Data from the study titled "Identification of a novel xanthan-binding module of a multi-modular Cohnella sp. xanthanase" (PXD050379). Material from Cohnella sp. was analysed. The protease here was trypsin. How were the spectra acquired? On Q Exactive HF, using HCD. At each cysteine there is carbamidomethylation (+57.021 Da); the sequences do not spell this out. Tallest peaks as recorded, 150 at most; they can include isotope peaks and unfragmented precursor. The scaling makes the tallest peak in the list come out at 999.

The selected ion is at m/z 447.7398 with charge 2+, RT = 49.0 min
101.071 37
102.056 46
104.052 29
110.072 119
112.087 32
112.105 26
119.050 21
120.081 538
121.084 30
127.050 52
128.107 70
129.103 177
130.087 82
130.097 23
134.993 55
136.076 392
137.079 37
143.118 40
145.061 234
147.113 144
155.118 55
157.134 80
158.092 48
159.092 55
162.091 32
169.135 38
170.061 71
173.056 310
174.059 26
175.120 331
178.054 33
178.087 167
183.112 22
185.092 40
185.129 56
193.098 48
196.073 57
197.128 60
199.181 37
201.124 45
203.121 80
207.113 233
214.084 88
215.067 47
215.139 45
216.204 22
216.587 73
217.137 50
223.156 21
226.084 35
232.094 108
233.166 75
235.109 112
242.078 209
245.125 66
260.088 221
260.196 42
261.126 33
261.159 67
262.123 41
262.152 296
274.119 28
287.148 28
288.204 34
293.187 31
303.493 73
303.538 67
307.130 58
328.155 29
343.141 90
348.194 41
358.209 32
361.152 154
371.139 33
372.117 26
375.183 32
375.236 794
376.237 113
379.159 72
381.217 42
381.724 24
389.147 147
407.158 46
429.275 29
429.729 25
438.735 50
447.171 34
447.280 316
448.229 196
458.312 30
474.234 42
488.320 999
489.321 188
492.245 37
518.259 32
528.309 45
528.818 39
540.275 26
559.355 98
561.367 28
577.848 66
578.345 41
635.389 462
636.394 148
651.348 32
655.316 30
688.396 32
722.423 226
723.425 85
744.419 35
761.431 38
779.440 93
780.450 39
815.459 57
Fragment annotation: {"175.120": "y1 +R", "262.152": "y2 +S", "375.236": "y3 +L", "488.320": "y4 +L", "635.389": "y5 +F", "722.423": "y6 +S", "779.440": "y7 +G", "173.056": "b2 +DG", "260.088": "b3 +S", "407.158": "b4 +F", "158.092": "y1-17", "245.125": "y2-17", "358.209": "y3-17", "761.431": "y7-18", "381.217": "y7-18^2+", "242.078": "b3-18", "389.147": "b4-18", "145.061": "a2", "232.094": "a3", "379.159": "a4", "438.735": "parent-18^2+", "183.112": "int(LS-18)", "201.124": "int(LS)", "207.113": "int(SF-28)", "233.166": "int(FL-28)", "235.109": "int(SF)", "261.159": "int(FL)", "348.194": "int(SFL)", "112.087": "imm R-17", "120.081": "imm F", "121.084": "imm F isotope", "174.059": "b2 isotope", "376.237": "y3 isotope", "489.321": "y4 isotope", "636.394": "y5 isotope", "723.425": "y6 isotope", "780.450": "y7 isotope"}
Possible peptides:
1) DGSFLLSR (confidence 0.99)
Error: +4.9 ppm